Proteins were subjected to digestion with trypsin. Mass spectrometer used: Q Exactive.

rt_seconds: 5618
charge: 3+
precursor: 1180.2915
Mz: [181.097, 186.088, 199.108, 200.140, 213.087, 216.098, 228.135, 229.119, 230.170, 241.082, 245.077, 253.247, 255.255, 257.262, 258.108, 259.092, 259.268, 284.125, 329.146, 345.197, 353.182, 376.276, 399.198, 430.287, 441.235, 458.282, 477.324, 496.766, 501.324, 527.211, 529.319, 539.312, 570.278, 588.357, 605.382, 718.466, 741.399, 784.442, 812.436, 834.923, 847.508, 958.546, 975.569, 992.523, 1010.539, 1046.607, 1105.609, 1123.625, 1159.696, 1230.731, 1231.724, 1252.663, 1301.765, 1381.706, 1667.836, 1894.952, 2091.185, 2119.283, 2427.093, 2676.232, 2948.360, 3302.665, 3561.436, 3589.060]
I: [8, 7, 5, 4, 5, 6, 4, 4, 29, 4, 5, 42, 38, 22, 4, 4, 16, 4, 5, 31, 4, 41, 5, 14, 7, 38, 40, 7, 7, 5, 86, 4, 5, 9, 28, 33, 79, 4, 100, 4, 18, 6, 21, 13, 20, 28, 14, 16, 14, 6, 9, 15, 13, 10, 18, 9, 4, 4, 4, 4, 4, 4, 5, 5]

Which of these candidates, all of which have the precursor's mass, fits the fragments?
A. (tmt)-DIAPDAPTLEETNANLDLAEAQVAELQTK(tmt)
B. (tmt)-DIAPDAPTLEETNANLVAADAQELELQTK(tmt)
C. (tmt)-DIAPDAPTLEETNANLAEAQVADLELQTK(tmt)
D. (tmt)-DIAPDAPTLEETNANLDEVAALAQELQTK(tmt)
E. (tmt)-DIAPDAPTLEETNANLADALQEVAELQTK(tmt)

Result: D, (tmt)-DIAPDAPTLEETNANLDEVAALAQELQTK(tmt).

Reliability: firm, 99%
Annotation: 181.097: PT-H2O internal, 186.088: NA internal, 199.108: PT internal, 200.140: NL-CO internal, 213.087: PD internal, 216.098: TN internal, 228.135: NL internal, 229.119: LD internal, 230.170: cleaved tag, 241.082: EE-H2O internal, 245.077: DE internal, 258.108: QE internal, 259.092: EE internal, 284.125: APD internal, 329.146: AQE internal, 345.197: b1, 376.276: y1, 430.287: a2, 441.235: PTLE internal, 458.282: b2, 477.324: y2, 501.324: a3, 529.319: b3, 570.278: PTLEE internal, 588.357: y3-NH3, 605.382: y3, 718.466: y4, 741.399: b5, 784.442: a6, 812.436: b6, 847.508: y5, 958.546: y6-NH3, 975.569: y6, 992.523: b8-H2O, 1010.539: b8, 1046.607: y7, 1105.609: b9-H2O, 1123.625: b9, 1159.696: y8, 1230.731: y9, 1231.724: y9 isotope, 1252.663: b10, 1301.765: y10, 1381.706: b11, 1667.836: b14, 1894.952: b16